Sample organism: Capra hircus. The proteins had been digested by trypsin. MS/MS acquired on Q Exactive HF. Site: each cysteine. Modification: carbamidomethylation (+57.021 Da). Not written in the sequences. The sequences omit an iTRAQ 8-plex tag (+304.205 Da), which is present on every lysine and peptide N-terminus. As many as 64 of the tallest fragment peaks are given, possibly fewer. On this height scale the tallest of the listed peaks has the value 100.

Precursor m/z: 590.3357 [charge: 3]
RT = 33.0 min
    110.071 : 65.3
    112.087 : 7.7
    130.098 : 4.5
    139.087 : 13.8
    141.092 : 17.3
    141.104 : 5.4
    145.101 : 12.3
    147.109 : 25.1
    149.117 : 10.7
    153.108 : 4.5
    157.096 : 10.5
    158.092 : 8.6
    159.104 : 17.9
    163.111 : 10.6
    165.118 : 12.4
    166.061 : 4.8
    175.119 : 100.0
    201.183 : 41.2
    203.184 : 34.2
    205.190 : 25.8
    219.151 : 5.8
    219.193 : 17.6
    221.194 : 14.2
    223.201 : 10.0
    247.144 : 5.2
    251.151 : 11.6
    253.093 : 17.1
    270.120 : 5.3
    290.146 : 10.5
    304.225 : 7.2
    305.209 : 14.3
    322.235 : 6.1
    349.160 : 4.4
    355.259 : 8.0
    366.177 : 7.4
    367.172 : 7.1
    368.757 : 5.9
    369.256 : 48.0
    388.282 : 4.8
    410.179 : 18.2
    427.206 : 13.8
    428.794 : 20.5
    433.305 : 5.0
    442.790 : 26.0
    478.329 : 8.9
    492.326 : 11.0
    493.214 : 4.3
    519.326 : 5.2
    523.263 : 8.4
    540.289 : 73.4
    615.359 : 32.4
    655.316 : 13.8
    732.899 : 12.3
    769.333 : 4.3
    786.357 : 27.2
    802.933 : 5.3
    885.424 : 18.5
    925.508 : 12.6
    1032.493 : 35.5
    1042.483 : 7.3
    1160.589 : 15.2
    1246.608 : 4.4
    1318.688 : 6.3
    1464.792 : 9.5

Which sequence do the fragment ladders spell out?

Precursor m/z 590.3357, charge 3+, neutral mass 1767.985 Da.

The y ladder begins at 19.018 (water plus a proton) and is read from the C-terminus:
y1 175.119: +156.101 = R
y2 290.146: +115.027 = D
y3 427.206: +137.060 = H
y4 540.289: +113.083 = L/I
y5 655.316: +115.027 = D
y6 786.357: +131.041 = M
y7 885.424: +99.067 = V
y8 1032.493: +147.069 = F
From: last y ion; to: whole peptide (MH+); difference: 736.50 = K(+304.21) with the terminal +304.21

The peptide KFVMDIHDR is the match, with a theoretical mass of 1767.992 Da. Note that the steps do not separate L from I.

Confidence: 99%
What each peak is: 175.119 is y1 +R; 290.146 is y2 +D; 427.206 is y3 +H; 540.289 is y4 +I; 655.316 is y5 +D; 786.357 is y6 +M; 885.424 is y7 +V; 1032.493 is y8 +F; 369.256 is b1++ +K; 442.790 is b2++ +F; 492.326 is b3++ +V; 615.359 is b5++ +MD; 158.092 is y1-NH3; 410.179 is y3-NH3; 523.263 is y4-NH3; 769.333 is y6-NH3; 219.151 is internal-FV-CO; 247.144 is internal-FV; 251.151 is internal-IH; 253.093 is internal-HD; 366.177 is internal-DIH; 493.214 is internal-FVMD; 110.071 is immonium H; 112.087 is immonium R-NH3